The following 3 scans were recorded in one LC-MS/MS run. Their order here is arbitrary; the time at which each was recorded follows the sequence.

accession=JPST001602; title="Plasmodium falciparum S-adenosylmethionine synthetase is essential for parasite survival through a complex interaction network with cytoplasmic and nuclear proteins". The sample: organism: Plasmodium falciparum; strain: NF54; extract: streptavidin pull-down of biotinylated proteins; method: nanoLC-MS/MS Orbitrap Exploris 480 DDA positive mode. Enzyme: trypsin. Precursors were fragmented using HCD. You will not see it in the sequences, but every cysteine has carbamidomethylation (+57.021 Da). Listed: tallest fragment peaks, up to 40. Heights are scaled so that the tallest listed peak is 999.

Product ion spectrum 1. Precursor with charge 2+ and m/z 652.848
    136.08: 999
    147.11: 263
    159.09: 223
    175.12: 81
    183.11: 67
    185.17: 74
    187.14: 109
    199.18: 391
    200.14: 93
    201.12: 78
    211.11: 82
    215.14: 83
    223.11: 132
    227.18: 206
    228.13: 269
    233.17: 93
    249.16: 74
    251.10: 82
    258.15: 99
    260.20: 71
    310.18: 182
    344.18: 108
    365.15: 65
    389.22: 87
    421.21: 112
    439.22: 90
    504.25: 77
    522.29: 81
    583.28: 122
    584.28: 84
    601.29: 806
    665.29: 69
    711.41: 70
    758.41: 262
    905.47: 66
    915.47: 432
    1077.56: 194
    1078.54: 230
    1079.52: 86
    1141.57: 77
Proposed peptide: ILYSNIPN[+0.9840]NQK
Certainty: 0.90
Ions assigned: {"136.08": "imm(Y)", "601.29": "y5+", "915.47": "y8+", "199.18": "a2+", "228.13": "int(NI)", "147.11": "y1+", "1078.54": "y9+", "227.18": "b2+", "223.11": "int(YS-CO)", "258.15": "y2-NH3+", "200.14": "int(NI-CO)", "389.22": "y3+", "584.28": "y5-NH3+", "251.10": "int(YS)", "1141.57": "b10-NH3+", "504.25": "y4+", "365.15": "int(YSN)"}
tR = 23.5 min

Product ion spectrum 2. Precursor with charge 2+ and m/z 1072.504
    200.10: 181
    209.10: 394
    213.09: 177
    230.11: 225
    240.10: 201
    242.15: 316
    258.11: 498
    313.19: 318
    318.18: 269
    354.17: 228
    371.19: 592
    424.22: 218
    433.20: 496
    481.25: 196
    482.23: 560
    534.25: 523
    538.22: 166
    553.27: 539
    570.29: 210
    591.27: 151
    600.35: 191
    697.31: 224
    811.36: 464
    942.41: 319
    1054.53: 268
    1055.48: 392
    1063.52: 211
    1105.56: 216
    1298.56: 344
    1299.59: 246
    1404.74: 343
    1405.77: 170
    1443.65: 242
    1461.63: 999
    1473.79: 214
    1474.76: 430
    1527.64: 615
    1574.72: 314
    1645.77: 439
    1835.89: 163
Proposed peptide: QELQAIYNELMNYTN[+0.9840]GNK
Certainty: 0.98
Ions assigned: {"1461.63": "y12+", "371.19": "b3+", "482.23": "b4-NH3+", "553.27": "b5-NH3+", "534.25": "y5+", "258.11": "b2+", "433.20": "y4+", "811.36": "y7+", "1645.77": "y14+", "1055.48": "y9+", "1298.56": "y11+", "942.41": "y8+", "313.19": "int(LQA)", "242.15": "int(LQ)", "1574.72": "y13+", "318.18": "y3+", "1443.65": "y12-H2O+", "354.17": "b3-NH3+", "230.11": "a2+", "697.31": "y6+", "570.29": "b5+", "240.10": "b2-H2O+", "481.25": "b4-H2O+", "200.10": "int(QA)"}
tR = 38.7 min

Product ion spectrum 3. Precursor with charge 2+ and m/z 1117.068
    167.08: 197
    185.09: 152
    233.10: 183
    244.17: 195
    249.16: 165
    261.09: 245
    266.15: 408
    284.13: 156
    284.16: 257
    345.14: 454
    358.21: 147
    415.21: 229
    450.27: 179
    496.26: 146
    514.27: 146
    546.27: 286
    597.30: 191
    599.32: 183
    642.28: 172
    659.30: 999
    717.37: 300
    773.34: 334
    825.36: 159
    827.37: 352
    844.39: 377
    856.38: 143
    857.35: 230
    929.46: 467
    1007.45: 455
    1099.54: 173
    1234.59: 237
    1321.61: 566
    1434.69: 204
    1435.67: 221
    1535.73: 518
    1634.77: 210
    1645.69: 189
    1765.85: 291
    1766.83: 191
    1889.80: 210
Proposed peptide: IAPSVMVTISNLYANPEDGNK
Certainty: 0.99
Ions assigned: {"659.30": "y6+", "1321.61": "y12+", "1535.73": "y14+", "1007.45": "y9+", "266.15": "int(PSV-H2O)", "844.39": "y8+", "773.34": "y7+", "1765.85": "y16+", "284.16": "int(PSV)", "1234.59": "y11+", "1434.69": "y13+", "167.08": "int(PS-H2O)", "599.32": "b6+", "450.27": "b5-H2O+", "642.28": "y6-NH3+", "185.09": "int(PS)", "514.27": "int(PSVMV)"}
tR = 37.9 min